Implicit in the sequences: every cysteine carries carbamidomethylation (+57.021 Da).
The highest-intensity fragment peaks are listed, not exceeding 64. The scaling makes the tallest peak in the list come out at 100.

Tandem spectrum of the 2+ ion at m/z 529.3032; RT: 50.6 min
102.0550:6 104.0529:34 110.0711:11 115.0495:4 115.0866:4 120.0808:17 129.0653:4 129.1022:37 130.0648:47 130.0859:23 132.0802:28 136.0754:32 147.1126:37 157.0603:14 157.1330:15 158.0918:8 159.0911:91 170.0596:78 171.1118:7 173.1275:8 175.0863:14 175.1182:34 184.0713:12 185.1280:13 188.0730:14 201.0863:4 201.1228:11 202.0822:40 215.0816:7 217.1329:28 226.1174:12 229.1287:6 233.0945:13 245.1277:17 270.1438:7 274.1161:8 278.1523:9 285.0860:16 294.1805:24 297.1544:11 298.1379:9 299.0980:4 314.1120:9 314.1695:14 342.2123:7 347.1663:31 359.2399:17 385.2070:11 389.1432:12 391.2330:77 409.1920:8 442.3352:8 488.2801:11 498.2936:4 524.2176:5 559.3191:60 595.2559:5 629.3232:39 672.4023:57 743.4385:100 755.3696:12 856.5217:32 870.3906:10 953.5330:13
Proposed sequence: NSLAIAELAR
Chance of being right: 0.65
Other contenders: NSIALAELAR (prob. 0.30)
I/L variants: identical fragment masses.
Observed mass: 1056.592 Da
Interpreted peaks (first sequence): y1 = 175.1182; y3 = 359.2399; y4 = 488.2801; y5 = 559.3191; y6 = 672.4023; y7 = 743.4385; y8 = 856.5217; b2 = 202.0822; y1-17 = 158.0918; y2-17 = 229.1287; y3-17 = 342.2123; b2-18 = 184.0713; b3-18 = 297.1544; b3-17 = 298.1379; internal IAE = 314.1695; internal AIAE = 385.2070; imm E = 102.0550

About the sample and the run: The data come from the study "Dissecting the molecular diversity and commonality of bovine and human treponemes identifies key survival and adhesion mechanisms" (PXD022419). Proteolysis was carried out with trypsin. The instrument in this experiment was Q Exactive.